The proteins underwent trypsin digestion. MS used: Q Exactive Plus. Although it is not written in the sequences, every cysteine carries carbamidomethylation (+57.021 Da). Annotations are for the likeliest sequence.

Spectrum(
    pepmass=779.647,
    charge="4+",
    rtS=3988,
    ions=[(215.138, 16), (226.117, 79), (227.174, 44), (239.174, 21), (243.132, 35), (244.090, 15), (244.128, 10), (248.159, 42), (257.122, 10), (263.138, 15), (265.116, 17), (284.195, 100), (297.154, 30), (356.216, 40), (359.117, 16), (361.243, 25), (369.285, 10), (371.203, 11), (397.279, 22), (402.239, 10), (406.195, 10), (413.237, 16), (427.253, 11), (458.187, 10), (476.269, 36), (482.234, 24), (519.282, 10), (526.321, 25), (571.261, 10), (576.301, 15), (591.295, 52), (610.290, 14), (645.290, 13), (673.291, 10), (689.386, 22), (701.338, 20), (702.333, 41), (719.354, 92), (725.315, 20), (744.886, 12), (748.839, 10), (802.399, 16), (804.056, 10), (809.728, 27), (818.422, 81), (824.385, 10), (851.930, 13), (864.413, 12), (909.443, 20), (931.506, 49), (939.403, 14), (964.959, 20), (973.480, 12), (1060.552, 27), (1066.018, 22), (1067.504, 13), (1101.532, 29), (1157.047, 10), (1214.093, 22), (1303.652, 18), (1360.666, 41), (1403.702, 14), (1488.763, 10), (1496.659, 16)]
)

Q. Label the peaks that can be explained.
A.
248.159 y2 +TK
361.243 y3 +L
476.269 y4 +D
591.295 y5 +D
719.354 y6 +Q
818.422 y7 +V
931.506 y8 +L
1060.552 y9 +E
1303.652 y11 +GW
1360.666 y12 +G
1488.763 y13 +K
744.886 y13 2+
802.399 y14 2+ +D
851.930 y15 2+ +V
909.443 y16 2+ +D
973.480 y17 2+ +Q
1066.018 y19 2+ +GQ
1101.532 y20 2+ +A
1214.093 y22 2+ +PQ
809.728 y22 3+
284.195 b3 +AVL
397.279 b4 +L
526.321 b5 +E
689.386 b6 +Y
701.338 y6-H2O
702.333 y6-NH3
964.959 y17-NH3 2+
1157.047 y21-NH3 2+
369.285 a4
215.138 internal LT
226.117 internal PQ
227.174 internal LL
243.132 internal LE
244.090 internal QD
244.128 internal DK
257.122 internal QQ
297.154 internal PQA
356.216 internal LLE
359.117 internal QDD
406.195 internal LEY
458.187 internal QDVD
482.234 internal PQAGQ
519.282 internal LLEY
610.290 internal PQAGQQ

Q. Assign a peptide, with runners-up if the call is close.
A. AVLLEYPQAGQQDVDKGGWELVQDDLTK
Assignment confidence: firm, 99%